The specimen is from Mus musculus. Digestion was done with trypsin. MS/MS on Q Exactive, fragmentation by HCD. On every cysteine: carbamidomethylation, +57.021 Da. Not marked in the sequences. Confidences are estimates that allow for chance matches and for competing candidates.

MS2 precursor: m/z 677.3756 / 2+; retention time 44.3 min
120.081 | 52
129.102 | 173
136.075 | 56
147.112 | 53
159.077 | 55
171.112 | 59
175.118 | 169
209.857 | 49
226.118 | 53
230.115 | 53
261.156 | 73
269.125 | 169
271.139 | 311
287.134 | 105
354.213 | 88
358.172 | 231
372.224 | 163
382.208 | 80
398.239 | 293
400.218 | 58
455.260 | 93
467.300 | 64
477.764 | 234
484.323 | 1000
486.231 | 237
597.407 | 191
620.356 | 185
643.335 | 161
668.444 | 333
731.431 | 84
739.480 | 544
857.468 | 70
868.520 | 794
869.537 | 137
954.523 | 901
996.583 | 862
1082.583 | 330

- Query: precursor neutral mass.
  In daltons, 1352.737, from (m/z − 1.00728) × 2.

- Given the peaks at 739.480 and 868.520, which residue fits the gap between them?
  Taking the difference yields 129.040, in agreement with glutamate (E), residue mass 129.043.

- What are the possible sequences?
  DK[GG]QEAAIPLVR, probability 0.99

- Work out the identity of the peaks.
  175.12 [y1] | 484.32 [y4] | 597.41 [y5] | 668.44 [y6] | 739.48 [y7] | 868.52 [y8] | 996.58 [y9] | 358.17 [b2] | 486.23 [b3] | 467.30 [y4-NH3]

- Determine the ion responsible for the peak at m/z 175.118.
  The signal at m/z 175.118 is annotated y1: the last residue (R), charge 1+.

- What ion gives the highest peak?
  m/z 484.323 = y4; the last 4 residues (PLVR), charge 1+.